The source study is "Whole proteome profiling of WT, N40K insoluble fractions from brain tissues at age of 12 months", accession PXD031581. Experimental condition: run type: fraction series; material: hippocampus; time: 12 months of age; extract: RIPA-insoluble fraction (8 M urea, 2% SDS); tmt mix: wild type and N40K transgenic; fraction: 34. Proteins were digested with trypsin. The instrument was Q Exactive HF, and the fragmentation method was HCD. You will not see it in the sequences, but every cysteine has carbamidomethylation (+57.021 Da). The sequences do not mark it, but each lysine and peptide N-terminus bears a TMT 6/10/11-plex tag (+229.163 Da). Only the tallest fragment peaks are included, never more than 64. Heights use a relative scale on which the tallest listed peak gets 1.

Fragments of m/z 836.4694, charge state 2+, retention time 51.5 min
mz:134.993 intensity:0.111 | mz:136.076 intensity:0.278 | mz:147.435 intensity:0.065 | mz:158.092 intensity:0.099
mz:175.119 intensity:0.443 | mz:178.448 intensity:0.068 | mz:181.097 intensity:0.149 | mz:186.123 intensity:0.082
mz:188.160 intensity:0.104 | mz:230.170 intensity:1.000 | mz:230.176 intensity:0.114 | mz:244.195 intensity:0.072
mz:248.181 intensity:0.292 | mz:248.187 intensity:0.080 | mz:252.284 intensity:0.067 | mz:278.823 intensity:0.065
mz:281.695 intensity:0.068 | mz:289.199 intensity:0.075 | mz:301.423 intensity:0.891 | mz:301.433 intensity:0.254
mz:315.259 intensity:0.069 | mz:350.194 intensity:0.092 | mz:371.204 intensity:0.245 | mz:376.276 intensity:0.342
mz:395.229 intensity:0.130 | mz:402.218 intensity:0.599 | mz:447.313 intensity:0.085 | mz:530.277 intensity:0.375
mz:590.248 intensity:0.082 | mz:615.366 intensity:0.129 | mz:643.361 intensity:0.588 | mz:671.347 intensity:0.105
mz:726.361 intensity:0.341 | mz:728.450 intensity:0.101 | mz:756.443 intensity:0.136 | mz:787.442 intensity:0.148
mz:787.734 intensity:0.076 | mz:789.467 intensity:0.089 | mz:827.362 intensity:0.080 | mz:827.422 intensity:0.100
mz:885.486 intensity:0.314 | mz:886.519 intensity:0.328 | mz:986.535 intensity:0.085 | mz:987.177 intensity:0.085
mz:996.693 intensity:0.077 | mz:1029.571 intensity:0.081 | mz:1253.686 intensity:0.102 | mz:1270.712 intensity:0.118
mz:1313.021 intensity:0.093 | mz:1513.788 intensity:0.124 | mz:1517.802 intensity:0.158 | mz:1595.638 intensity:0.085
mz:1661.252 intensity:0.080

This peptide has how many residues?
Length: 13 residues.

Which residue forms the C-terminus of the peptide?
It is arginine (R).

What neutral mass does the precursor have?
1670.924 Da, the result of (m/z minus 1.00728) times 2.

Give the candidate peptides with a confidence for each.
GDQILEVNSVNVR
Assignment confidence: 0.99

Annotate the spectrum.
158.092 y1-NH3
175.119 y1
230.170 whole tag
371.204 y3-NH3
402.218 b2
530.277 b3
615.366 a4
643.361 b4
671.347 y6-NH3
728.450 a5
756.443 b5
787.442 y7
885.486 b6
1029.571 y9
1253.686 y11-NH3
1270.712 y11

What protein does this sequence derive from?
PDZ domain-containing protein 2 (Pdzd2, E9Q1M1), residues 778 to 790.